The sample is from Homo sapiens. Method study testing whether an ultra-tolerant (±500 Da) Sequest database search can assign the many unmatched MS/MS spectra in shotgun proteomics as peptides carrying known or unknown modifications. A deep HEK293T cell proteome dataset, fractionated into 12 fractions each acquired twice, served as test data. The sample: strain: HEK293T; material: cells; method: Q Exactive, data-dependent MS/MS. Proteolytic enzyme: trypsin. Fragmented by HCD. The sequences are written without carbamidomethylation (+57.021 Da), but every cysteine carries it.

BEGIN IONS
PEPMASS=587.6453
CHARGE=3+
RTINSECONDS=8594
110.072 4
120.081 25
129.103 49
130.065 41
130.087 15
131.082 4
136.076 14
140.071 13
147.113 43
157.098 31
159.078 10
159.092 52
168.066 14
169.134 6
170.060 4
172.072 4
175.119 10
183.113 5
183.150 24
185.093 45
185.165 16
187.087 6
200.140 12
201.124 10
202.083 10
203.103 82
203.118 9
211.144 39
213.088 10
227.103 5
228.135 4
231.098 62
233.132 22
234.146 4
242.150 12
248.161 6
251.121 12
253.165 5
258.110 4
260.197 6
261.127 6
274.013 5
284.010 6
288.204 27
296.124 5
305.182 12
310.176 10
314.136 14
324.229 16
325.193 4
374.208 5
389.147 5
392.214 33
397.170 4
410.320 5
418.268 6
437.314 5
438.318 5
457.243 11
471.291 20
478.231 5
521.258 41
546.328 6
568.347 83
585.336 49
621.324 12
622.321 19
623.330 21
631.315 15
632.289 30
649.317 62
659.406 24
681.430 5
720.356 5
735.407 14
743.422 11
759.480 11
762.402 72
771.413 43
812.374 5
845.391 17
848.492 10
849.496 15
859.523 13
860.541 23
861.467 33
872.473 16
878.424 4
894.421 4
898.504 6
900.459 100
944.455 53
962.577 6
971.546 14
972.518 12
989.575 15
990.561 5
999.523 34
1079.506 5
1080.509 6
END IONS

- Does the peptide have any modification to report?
  None to report.

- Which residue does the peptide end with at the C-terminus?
  That is lysine (K).

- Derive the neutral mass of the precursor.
  Taking the proton mass 1.00728 off the m/z and then multiplying by 3 gives 1759.914 Da.

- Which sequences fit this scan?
  LRVSEWEVIQESGTK
Posterior probability: 99%

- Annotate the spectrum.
  m/z 900.459: b_7
m/z 762.402: y_7
m/z 649.317: y_6
m/z 159.092: Imm-W
m/z 585.336: b_5
m/z 129.103: y_1-H2O
m/z 147.113: y_1
m/z 771.413: b_6
m/z 521.258: y_5
m/z 999.523: b_8
m/z 861.467: y_8
m/z 392.214: y_4
m/z 632.289: y_6-NH3
m/z 130.087: y_1-NH3
m/z 305.182: y_3
m/z 743.422: a_6
m/z 248.161: y_2
m/z 720.356: b_12-NH3²⁺
m/z 374.208: y_4-H2O
m/z 253.165: b_2-NH3

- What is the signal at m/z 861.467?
  m/z 861.467 is y_8: the last 8 residues (VIQESGTK), charge 1+.

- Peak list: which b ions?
  b5, b6, b7 and b8.